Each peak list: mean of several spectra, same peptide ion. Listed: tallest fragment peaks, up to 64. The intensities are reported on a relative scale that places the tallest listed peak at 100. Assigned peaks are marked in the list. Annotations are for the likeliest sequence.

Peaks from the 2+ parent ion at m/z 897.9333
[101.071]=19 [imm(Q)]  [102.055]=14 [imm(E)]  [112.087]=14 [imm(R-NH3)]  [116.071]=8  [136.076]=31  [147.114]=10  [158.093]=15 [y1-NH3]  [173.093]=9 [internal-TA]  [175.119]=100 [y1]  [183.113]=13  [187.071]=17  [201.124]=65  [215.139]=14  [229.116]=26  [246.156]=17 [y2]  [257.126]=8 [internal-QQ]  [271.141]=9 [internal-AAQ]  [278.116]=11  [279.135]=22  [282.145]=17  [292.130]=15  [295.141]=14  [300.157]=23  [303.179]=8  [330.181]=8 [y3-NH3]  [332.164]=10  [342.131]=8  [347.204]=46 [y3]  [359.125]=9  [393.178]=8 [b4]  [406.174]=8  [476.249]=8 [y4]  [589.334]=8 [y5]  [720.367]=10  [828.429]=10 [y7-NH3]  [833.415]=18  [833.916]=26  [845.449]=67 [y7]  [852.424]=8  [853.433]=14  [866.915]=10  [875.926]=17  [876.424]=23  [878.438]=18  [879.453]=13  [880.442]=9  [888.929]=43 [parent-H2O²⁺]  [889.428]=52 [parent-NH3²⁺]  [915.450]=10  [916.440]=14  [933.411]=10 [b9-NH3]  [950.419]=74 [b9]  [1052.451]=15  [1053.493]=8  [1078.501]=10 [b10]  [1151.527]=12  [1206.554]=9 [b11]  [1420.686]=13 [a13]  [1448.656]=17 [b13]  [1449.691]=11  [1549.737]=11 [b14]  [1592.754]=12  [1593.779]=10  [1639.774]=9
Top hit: EVAAQQVSDQQLETAR and a sodium ion in place of a proton (+21.982 Da), position not fixed by the fragments
Assignment confidence: 99%
Taxon: Escherichia coli

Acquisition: The sample is from Escherichia coli. Fragmentation | HCD.